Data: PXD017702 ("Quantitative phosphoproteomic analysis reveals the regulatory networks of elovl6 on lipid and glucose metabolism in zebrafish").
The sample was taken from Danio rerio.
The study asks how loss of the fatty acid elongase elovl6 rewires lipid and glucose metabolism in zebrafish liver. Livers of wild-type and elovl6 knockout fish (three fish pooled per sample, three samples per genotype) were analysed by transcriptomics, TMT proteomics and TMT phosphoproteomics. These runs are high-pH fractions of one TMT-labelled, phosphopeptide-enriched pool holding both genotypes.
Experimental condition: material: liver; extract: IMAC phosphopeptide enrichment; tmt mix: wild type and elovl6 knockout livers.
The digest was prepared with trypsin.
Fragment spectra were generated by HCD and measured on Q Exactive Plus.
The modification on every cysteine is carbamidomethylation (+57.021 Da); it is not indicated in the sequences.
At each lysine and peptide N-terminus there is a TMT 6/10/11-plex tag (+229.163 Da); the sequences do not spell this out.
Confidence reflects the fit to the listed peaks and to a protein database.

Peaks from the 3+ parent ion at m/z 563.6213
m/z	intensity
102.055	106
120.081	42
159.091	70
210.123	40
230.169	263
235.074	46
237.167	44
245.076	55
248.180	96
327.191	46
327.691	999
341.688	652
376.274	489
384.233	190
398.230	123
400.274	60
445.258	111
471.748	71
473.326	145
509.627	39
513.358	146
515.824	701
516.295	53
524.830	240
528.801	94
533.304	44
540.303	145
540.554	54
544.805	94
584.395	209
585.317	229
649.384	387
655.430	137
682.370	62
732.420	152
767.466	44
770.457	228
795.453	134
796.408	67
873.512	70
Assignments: 376.274 y1 +K | 649.384 y3 +SW | 445.258 b3 +SGA | 516.295 b4 +A | 732.420 y4-CH4SO | 585.317 b5-H3PO4 | 682.370 b6-H3PO4 | 795.453 b7-H3PO4 | 159.091 immonium W | 230.169 tag ion
Top candidate: SGAAS(+79.97)PLM(+15.99)SWK 0.99
Mods: phosphorylation on S5 and oxidation on M8
Formula: C66[13C]8H120N15[15N]2O23PS
Calculated monoisotopic mass: 1687.8410 Da
Cleavages seen: 4 of 10
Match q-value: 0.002
Stretches of unproven order: S1-A3, S5-M8, S9-W10